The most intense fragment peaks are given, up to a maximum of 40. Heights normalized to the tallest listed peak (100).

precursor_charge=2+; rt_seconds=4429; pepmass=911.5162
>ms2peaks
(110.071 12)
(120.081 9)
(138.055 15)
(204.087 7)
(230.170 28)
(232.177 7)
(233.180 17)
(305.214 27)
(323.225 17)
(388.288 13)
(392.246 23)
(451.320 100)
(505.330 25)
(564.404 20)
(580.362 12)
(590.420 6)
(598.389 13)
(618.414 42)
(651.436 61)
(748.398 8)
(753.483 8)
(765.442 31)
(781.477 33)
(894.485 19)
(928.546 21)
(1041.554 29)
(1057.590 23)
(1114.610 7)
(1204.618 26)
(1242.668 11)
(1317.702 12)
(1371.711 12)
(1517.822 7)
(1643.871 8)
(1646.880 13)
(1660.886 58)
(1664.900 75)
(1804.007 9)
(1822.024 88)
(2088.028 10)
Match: [TMTpro]-SLLYFEGQEK[TMTpro]
Chance of being right: 99%
Modifications: a TMTpro tag on the N-terminus and a TMTpro tag on K10
Chemical formula: C72[13C]14H134N14[15N]4O24
Bonds covered: 9 of 9
Protein's organism: Rattus norvegicus
Precursor neutral mass: 1821.018 Da
Termini: one end was not made by the enzyme
Peak annotations: {"451.320": "y1", "580.362": "y2", "765.442": "y4", "894.485": "y5", "1041.554": "y6", "1204.618": "y7", "1317.702": "y8", "392.246": "b1", "505.330": "b2", "618.414": "b3", "781.477": "b4", "928.546": "b5", "1057.590": "b6", "1114.610": "b7", "1242.668": "b8", "1371.711": "b9", "590.420": "a3", "753.483": "a4", "1822.024": "p", "120.081": "immonium F", "305.214": "cleaved tag"}

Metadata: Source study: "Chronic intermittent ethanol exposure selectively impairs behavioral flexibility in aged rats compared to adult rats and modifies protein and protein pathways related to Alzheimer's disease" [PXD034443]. The sample was obtained from Rattus norvegicus. Recorded for this sample: material: hippocampus; time: aged (70 weeks old at start); tmt mix: ethanol gavage and water gavage rats; fraction: 8. Enzyme used for proteolysis: trypsin. Recorded on Q Exactive HF.